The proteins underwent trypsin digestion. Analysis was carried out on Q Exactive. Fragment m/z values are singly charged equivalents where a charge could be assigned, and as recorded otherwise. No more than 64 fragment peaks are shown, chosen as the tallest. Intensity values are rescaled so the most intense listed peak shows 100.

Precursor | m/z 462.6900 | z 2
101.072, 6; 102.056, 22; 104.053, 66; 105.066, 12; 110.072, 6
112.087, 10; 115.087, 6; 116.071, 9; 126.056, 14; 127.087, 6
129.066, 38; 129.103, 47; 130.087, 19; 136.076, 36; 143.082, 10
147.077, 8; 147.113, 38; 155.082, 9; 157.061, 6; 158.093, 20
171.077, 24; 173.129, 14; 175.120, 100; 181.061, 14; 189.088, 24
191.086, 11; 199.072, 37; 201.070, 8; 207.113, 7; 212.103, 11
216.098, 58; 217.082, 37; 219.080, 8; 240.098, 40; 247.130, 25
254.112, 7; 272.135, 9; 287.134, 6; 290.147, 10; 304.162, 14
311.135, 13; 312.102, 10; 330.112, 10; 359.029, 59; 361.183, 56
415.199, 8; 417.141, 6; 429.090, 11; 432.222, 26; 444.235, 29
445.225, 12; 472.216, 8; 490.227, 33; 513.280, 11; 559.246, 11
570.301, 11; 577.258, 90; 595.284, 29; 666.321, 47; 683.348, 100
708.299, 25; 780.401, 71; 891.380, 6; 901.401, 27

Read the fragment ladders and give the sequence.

The 2+ precursor at m/z 462.6900 corresponds to a neutral mass of 923.365 Da.

y series from the C-terminal end, starting value H2O + H+ (19.018):
y1 175.120: +156.102 = R
y2 290.147: +115.027 = D
y3 361.183: +71.036 = A
y4 490.227: +129.044 = E
y5 577.258: +87.031 = S
y6 708.299: +131.041 = M
How far from the last y ion to MH+? 216.07 = possibly C + L/I, or D + T, or E + S (order not shown)

These singly charged ions give only part of the sequence: <216.07>MSEADR.

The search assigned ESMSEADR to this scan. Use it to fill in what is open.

Gap 216.07 -> ES (216.075)
Peptide mass: 923.365 Da (calculated).

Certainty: firm
Identified fragments: 102.06: a1; 104.05: imm M; 112.09: imm R-17; 158.09: y1-17; 175.12: y1; 189.09: a2; 199.07: b2-18; 217.08: b2; 272.14: y2-18; 290.15: y2; 330.11: b3-18; 361.18: y3; 417.14: b4-18; 472.22: y4-18; 490.23: y4; 559.25: y5-18; 577.26: y5; 708.30: y6